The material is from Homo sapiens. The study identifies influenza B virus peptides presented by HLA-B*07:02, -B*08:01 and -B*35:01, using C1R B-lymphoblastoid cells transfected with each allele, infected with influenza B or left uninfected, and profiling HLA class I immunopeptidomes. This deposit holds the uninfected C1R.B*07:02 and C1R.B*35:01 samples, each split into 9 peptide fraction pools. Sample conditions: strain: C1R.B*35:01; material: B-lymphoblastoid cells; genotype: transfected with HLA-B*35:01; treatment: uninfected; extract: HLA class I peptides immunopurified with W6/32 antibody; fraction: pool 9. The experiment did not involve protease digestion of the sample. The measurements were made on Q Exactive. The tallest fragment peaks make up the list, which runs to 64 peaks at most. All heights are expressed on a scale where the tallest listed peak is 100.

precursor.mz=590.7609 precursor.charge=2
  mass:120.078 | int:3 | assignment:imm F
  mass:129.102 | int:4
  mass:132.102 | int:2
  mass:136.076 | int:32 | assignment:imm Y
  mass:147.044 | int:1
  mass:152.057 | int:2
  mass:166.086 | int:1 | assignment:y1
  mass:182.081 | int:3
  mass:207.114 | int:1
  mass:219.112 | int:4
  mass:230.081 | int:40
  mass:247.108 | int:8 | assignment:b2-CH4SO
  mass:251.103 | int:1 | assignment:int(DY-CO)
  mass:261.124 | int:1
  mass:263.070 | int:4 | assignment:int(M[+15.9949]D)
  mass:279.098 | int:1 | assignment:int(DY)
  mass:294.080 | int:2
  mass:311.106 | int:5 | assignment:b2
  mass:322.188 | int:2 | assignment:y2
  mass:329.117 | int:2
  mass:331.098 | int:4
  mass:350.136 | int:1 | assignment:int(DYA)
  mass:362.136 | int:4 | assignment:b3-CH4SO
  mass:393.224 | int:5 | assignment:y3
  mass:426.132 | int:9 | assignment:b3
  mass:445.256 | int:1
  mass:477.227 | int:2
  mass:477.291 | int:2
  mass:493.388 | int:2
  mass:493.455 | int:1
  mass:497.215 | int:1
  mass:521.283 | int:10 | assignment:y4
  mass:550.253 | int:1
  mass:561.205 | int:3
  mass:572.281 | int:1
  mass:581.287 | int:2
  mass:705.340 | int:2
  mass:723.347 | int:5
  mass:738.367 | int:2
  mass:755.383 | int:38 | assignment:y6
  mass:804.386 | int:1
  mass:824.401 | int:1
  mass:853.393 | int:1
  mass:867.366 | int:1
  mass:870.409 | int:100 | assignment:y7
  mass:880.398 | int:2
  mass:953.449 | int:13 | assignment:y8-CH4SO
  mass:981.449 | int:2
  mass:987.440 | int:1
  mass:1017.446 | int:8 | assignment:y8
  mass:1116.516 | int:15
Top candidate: YM[+15.9949]DYAQARF [99%]
Molecular formula: C53H73N13O16S
Precursor error: +4.5 ppm
Explained intensity: 68%
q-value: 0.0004
Source protein: Choline kinase alpha (CHKA, P35790)
Taxon: Homo sapiens
Observed mass: 1179.507 Da